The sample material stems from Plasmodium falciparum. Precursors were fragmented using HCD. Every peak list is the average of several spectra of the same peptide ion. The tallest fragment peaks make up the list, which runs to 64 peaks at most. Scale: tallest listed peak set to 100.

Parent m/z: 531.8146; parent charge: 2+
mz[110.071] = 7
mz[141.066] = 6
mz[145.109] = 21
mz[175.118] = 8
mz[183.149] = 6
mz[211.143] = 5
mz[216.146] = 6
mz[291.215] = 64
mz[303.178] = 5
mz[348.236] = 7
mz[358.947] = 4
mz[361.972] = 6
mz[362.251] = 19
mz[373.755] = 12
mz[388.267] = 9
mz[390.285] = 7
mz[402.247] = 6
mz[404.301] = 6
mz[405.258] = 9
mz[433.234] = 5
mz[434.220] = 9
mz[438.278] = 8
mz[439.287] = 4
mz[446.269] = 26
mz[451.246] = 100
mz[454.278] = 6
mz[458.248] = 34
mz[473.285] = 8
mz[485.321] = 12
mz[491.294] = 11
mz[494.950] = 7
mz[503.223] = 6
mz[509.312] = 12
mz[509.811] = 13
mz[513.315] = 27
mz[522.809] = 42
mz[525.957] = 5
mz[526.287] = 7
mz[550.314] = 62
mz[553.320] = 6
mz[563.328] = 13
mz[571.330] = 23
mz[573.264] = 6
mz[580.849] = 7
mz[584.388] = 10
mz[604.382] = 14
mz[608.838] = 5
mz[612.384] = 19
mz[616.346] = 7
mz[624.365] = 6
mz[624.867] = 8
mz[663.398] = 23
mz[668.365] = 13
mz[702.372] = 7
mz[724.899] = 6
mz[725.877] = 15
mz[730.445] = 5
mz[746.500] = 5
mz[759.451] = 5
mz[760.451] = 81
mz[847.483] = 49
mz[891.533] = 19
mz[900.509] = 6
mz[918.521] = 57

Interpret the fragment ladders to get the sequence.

The precursor has m/z 531.8146 and charge 2+, which gives a neutral mass of 1061.615 Da.

y series, C-terminal residue first, counted from water plus a proton (19.018):
y1 291.215: +272.197 = K(+144.10)
y 451.246: +160.031 = maybe C + G; order not shown
y 550.314: +99.068 = V
y 663.398: +113.084 = L/I
y 760.451: +97.053 = P
y 847.483: +87.032 = S
Remaining mass between the last y ion and MH+: 215.14 = A with the terminal +144.10

Starting from a proton (1.007), the b series reads from the N-terminus:
b1 216.146: +215.139 = A with the terminal +144.10
b2 303.178: +87.032 = S
b4 513.315: +210.137 = maybe L/I + P; order not shown
b5 612.384: +99.069 = V
The gap from the last b ion to the whole peptide (MH+, less water) is 432.23, which corresponds to a stretch of undetermined residues

Result: (itraq4)-ASPLV<160.031>K(itraq4), incomplete where a mass is shown. L is written for L/I.

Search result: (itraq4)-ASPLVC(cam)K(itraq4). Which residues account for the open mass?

C(cam) weighs 160.031, for the gap of 160.031.
Whole peptide: calculated 1061.615 Da, measured 1061.615.

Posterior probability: 99%
Annotation: 145.11 -> tag ion; 183.15 -> internal-PL-28; 211.14 -> internal-PL; 216.15 -> b1; 291.22 -> y1; 303.18 -> b2; 433.23 -> y2-18; 434.22 -> y2-17; 451.25 -> y2; 485.32 -> a4; 513.32 -> b4; 522.81 -> p-18(2+); 550.31 -> y3; 584.39 -> a5; 612.38 -> b5; 663.40 -> y4; 760.45 -> y5; 847.48 -> y6